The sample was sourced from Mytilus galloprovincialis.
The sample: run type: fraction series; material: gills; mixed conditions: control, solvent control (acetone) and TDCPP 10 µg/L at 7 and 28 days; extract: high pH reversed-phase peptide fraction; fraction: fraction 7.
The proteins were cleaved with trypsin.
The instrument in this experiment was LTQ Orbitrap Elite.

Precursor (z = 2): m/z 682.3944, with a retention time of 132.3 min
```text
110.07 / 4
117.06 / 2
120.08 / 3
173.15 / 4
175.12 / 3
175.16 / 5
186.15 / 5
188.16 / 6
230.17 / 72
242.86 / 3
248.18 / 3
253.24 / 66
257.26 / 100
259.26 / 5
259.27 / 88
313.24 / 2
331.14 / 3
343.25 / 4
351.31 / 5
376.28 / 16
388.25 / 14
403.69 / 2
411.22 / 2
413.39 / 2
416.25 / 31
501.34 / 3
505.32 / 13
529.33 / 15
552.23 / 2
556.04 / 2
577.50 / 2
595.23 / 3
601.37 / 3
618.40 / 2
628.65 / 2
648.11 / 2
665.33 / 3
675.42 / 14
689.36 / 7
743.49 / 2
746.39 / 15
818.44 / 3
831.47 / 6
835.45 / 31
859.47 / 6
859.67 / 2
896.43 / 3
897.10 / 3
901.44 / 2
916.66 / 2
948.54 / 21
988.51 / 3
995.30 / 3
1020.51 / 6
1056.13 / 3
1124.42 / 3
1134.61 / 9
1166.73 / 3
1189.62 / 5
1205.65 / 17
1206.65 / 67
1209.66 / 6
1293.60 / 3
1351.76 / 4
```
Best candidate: [TMT6plex]-WIC[Carbamidomethyl]GIEK[TMT6plex]
Assignment confidence: 99%
Runners-up: none
Modified residues: a TMT 6/10/11-plex tag on the N-terminus, carbamidomethylation on C3 and a TMT 6/10/11-plex tag on K7 | Precursor mass error: +0.5 ppm | Explained intensity: 37% | Cleavages seen: 6 of 6 | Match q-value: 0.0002 | From protein: Solute carrier family 5 (Sodium/glucose cotransporter), member 1 (MGAL_10B021352, A0A8B6HP98) | Measured neutral mass: 1362.774 Da
Peaks accounted for:
376.28	y1
505.32	y2
618.40	y3
675.42	y4
835.45	y5
948.54	y6
416.25	b1
529.33	b2
689.36	b3
746.39	b4
859.47	b5
988.51	b6
601.37	y3-17
388.25	a1
501.34	a2
831.47	a5
331.14	IC[Carbamidomethyl]G internal
230.17	tag ion